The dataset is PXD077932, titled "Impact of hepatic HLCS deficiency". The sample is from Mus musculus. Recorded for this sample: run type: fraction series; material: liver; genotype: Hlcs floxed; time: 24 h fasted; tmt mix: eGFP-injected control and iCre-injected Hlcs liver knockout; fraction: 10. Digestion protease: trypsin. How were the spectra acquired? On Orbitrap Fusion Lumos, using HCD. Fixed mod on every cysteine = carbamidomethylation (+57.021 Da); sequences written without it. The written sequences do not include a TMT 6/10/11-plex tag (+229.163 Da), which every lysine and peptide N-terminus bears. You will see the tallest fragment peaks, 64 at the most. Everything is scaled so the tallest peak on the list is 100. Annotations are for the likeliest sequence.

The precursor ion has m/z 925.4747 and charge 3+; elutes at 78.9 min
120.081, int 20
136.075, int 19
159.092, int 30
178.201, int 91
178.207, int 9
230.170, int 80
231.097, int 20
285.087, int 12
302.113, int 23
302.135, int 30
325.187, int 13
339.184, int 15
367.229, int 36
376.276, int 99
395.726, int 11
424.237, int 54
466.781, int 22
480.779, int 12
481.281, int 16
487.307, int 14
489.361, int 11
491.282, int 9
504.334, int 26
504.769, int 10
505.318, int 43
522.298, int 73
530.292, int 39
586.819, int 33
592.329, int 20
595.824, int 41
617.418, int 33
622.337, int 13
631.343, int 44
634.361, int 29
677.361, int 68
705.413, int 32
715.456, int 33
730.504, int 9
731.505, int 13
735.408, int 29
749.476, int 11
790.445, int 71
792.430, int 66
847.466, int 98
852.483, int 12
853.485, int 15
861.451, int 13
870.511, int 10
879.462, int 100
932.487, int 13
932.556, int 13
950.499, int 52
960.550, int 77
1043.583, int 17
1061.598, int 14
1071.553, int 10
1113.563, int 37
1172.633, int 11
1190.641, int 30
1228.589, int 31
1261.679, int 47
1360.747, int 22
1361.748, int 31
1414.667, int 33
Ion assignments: {"y1 +K": 376.276, "y2 +E": 505.318, "y3 +E": 634.361, "y4 +T": 735.408, "y5 +G": 792.430, "y6 +S": 879.462, "y7 +A": 950.499, "y8 +Y": 1113.563, "y9 +D": 1228.589, "y10 +W": 1414.667, "b1 +H": 367.229, "b2 +Y": 530.292, "b3 +F": 677.361, "b3++": 339.184, "b4 +I": 790.445, "b4++": 395.726, "b5 +G": 847.466, "b5++": 424.237, "b6 +I": 960.550, "b6++": 480.779, "b7 +T": 1061.598, "b8 +E": 1190.641, "b8++": 595.824, "b9 +A": 1261.679, "b9++": 631.343, "b10 +V": 1360.747, "y2-H2O": 487.307, "y6-H2O": 861.451, "y7-H2O": 932.487, "b7-H2O": 1043.583, "b7-H2O++": 522.298, "b8-H2O": 1172.633, "b8-H2O++": 586.819, "b9-H2O++": 622.337, "a6": 932.556, "int(TE)": 231.097, "int(WD)": 302.113, "int(TEA)": 302.135, "immonium F": 120.081, "immonium Y": 136.075, "immonium W": 159.092, "tag ion": 230.170, "b10 isotope": 1361.748}
Call: HYFIGITEAVWDYASGTEEK (0.99)
Formula: C123[13C]8H190N26[15N]2O38
Error: +0.6 ppm
Backbone bonds with an ion: 19 of 19
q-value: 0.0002